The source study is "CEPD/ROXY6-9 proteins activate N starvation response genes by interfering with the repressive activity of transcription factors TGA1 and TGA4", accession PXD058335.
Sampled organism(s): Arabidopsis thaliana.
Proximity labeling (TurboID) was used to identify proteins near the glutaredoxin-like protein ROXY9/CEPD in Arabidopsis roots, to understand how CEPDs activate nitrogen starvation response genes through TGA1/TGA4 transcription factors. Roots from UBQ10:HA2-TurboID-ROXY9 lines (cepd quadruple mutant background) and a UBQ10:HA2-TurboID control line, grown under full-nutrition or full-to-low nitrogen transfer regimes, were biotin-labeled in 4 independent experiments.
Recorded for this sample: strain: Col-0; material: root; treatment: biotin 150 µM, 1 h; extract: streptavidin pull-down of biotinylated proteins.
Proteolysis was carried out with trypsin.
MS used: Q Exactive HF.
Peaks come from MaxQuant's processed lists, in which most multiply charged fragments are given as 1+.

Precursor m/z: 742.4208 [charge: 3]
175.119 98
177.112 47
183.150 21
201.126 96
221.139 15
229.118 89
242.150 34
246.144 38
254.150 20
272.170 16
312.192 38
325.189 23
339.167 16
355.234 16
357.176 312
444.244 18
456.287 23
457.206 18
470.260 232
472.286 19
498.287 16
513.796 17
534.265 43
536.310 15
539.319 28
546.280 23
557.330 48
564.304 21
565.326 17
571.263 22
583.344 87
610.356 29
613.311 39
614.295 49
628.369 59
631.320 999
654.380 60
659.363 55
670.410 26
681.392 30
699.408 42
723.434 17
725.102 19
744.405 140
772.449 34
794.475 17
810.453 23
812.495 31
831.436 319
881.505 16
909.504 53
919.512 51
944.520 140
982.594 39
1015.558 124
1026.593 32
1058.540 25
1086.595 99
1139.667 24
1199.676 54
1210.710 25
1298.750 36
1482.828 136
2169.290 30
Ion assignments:
175.119 → y1
534.265 → y4
631.320 → y5
744.405 → y6
831.436 → y7
944.520 → y8
1015.558 → y9
1086.595 → y10
1199.676 → y11
1298.750 → y12
699.408 → y13++
229.118 → b2
357.176 → b3
470.260 → b4
583.344 → b5
654.380 → b6
1026.593 → b10
1139.667 → b11
1210.710 → b12
613.311 → y5-H2O
614.295 → y5-NH3
339.167 → b3-H2O
909.504 → b9-H2O
201.126 → a2
242.150 → LQ internal
355.234 → LQL internal
457.206 → PPFD internal
Assignment: DLQLIASSVVLAALSIPPFDR 99%
Elemental formula: C102H169N25O30; Calculated monoisotopic mass: 2224.2467 Da; Precursor error: -2.8 ppm; Matched intensity: 75%; Bonds covered: 16 of 20; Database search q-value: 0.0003; Precursor neutral mass: 2224.241 Da; Order not shown by the fragments: D1-L2, P18-D20